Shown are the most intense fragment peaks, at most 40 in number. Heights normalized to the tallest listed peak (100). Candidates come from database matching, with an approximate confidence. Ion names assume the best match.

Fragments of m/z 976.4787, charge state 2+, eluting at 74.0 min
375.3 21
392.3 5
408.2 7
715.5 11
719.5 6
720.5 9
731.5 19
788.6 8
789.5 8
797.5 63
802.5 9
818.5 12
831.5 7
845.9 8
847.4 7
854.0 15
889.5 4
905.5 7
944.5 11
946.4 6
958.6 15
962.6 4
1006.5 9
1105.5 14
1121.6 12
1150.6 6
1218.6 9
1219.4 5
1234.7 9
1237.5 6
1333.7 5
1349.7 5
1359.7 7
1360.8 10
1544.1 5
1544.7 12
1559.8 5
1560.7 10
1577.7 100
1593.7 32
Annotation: {"392.3": "y3 +NMK", "715.5": "y6 +PLI", "802.5": "y7 +S", "889.5": "y8 +S", "1105.5": "y10 +DT", "1218.6": "y11 +L", "1333.7": "y12 +D", "1577.7": "y14 +PF", "845.9": "y15^2 +I", "375.3": "b3 +M(ox)NI", "847.4": "b7", "962.6": "b8 +D", "1150.6": "b10 +TS", "1237.5": "b11 +S", "1560.7": "b14 +PLI", "1559.8": "y14-18", "944.5": "b8-18"}
Peptide candidates: {"M(ox)NIPFDLDTSSPLINMK": "75%", "MNIPFDLDTSSPLINM(ox)K": "25%"}
Localization is not certain.
Precursor neutral mass: 1950.943 Da

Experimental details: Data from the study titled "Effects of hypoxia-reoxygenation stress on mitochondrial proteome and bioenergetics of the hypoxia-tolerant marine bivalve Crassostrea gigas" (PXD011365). This one is from Magallana gigas. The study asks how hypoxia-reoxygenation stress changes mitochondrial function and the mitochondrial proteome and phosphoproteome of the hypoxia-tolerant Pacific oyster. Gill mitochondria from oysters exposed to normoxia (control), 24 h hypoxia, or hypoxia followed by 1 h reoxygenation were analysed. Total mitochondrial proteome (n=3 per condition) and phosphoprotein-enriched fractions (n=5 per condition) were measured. Recorded for this sample: material: gill mitochondria. Digest: trypsin. The experiment used CID for fragmentation. Low-resolution MS/MS; allow 0.5 m/z on fragment masses.